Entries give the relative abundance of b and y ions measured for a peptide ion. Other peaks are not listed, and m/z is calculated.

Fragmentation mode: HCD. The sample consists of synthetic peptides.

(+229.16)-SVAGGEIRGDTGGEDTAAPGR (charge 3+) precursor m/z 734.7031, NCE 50
175.119; 999 "y1"
317.202; 954 "b1"
730.393; 802 "b6"
329.193; 772 "y3"
572.315; 696 "y6"
601.351; 696 "b5"
416.271; 651 "b2"
487.308; 454 "b3"
544.329; 439 "b4"
400.230; 318 "y4"
471.267; 197 "y5"
815.897; 166 "b15^2"
586.317; 151 "b10^2"
1031.475; 151 "y11"
687.342; 136 "y7"
693.862; 121 "b13^2"
816.385; 121 "y8"
232.140; 106 "y2"
758.384; 106 "b14^2"
843.477; 106 "b7"
930.428; 91 "y10"
1014.495; 76 "b20^2"
873.406; 61 "y9"
1203.524; 61 "y13"
500.293; 45 "b8^2"
665.352; 45 "b12^2"
1146.502; 30 "y12"
1359.625; 30 "y14"

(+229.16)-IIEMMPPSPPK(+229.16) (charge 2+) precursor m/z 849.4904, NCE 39
570.381; 999 "y3"
585.381; 949 "b3"
716.421; 849 "b4"
851.519; 689 "y6"
343.254; 539 "b1"
376.276; 519 "y1"
847.462; 500 "b5"
456.338; 270 "b2"
473.328; 270 "y2"
657.413; 230 "y4"
754.466; 190 "y5"
426.263; 130 "y6^2"
982.559; 40 "y7"
1128.599; 30 "b8"
377.737; 20 "y5^2"
944.515; 20 "b6"
1113.600; 10 "y8"
1242.642; 10 "y9"

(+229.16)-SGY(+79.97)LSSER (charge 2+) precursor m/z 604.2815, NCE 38
175.119; 999 "y1"
1033.444; 300 "b7"
617.253; 260 "b3"
730.337; 240 "b4"
304.162; 170 "y2"
817.369; 150 "b5"
891.361; 150 "y7"
317.202; 120 "b1"
391.194; 120 "y3"
478.226; 120 "y4"
374.224; 60 "b2"
904.401; 60 "b6"

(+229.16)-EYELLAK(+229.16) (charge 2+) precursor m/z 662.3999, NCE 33
376.276; 999 "y1"
447.313; 799 "y2"
651.319; 789 "b3"
359.213; 619 "b1"
764.403; 619 "b4"
877.487; 579 "b5"
560.397; 500 "y3"
965.587; 460 "y6"
522.276; 380 "b2"
673.481; 380 "y4"
948.524; 370 "b6"
802.524; 250 "y5"

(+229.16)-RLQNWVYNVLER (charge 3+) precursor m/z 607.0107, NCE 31
793.420; 999 "y6"
175.119; 599 "y1"
513.806; 599 "b6^2"
652.359; 599 "b8^2"
701.893; 599 "b9^2"
464.272; 400 "b5^2"
822.957; 400 "b11^2"
892.489; 400 "y7"
595.338; 200 "b7^2"
630.357; 200 "y5"
758.435; 200 "b10^2"

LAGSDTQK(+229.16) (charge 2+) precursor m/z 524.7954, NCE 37
376.276; 999 "y1"
605.382; 799 "y3"
504.334; 679 "y2"
864.462; 629 "y6"
185.128; 589 "b2"
720.409; 390 "y4"
242.150; 180 "b3"
807.441; 160 "y5"
935.500; 110 "y7"

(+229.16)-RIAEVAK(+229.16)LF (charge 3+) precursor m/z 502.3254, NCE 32
350.221; 999 "b4^2"
707.465; 888 "y4"
613.903; 874 "b7^2"
636.428; 624 "y3"
806.534; 527 "y5"
435.274; 347 "b6^2"
399.755; 291 "b5^2"
670.445; 291 "b8^2"
166.086; 263 "y1"
279.170; 250 "y2"
386.271; 194 "b1"
699.435; 194 "b4"
869.541; 166 "b6"
798.503; 111 "b5"
1006.613; 97 "y7"
285.700; 83 "b3^2"
570.393; 55 "b3"
935.576; 55 "y6"
193.639; 42 "b1^2"
1119.698; 42 "y8"

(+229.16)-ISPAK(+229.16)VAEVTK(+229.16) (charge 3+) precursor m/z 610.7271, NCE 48
343.254; 999 "b1"
430.286; 819 "b2"
376.276; 749 "y1"
477.323; 599 "y2"
478.321; 480 "b5^2"
776.472; 400 "y5"
576.392; 350 "y3"
627.895; 220 "b8^2"
598.376; 210 "b4"
705.434; 200 "y4"
563.373; 190 "b7^2"
875.540; 160 "y6"
527.855; 140 "b6^2"
700.948; 80 "y9^2"
744.464; 60 "y10^2"
616.903; 40 "y7^2"
677.429; 30 "b9^2"

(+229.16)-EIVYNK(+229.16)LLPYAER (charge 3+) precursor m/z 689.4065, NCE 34
716.452; 999 "b8^2"
175.119; 739 "y1"
659.910; 619 "b7^2"
635.315; 370 "y5"
603.368; 350 "b6^2"
359.213; 320 "b1"
946.550; 210 "b12^2"
472.297; 200 "b2"
748.427; 190 "y10^2"
571.365; 160 "b3"
854.503; 140 "y12^2"
797.961; 120 "y11^2"
666.896; 70 "y9^2"
846.510; 70 "b10^2"
882.029; 70 "b11^2"
609.874; 60 "y8^2"
861.483; 60 "y7"
734.429; 50 "b4"
304.162; 30 "y2"
375.199; 30 "y3"
538.262; 20 "y4"
848.472; 20 "b5"

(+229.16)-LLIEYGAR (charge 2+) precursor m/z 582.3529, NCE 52
343.254; 999 "b1"
456.338; 969 "b2"
175.119; 839 "y1"
569.422; 350 "b3"
466.241; 330 "y4"
698.465; 200 "b4"
303.178; 110 "y3"
246.156; 90 "y2"
821.452; 50 "y7"
595.283; 40 "y5"
708.367; 40 "y6"

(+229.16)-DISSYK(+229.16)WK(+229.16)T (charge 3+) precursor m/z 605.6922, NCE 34
345.197; 999 "b1"
735.940; 450 "y8^2"
576.837; 420 "b6^2"
458.281; 320 "b2"
663.403; 320 "y3"
679.398; 320 "y7^2"
477.323; 290 "y2"
669.877; 180 "b7^2"
592.366; 170 "y5^2"
545.313; 160 "b3"
632.345; 160 "b4"
635.882; 140 "y6^2"
510.834; 130 "y4^2"
795.409; 80 "b5"
1020.661; 20 "y4"
1357.788; 20 "y7"
120.066; 10 "y1"

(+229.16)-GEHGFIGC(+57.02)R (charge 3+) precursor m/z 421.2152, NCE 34
277.150; 999 "b3^2"
416.234; 909 "b2"
305.661; 789 "b4^2"
392.171; 569 "y3"
505.255; 490 "y4"
709.345; 330 "y6"
652.324; 190 "y5"
610.315; 160 "b4"
175.119; 140 "y1"
379.195; 120 "b5^2"
287.192; 80 "b1"
553.293; 80 "b3"
488.227; 60 "y8^2"
423.706; 40 "y7^2"
335.150; 30 "y2"
757.383; 30 "b5"
253.131; 10 "y4^2"
435.737; 10 "b6^2"
464.248; 10 "b7^2"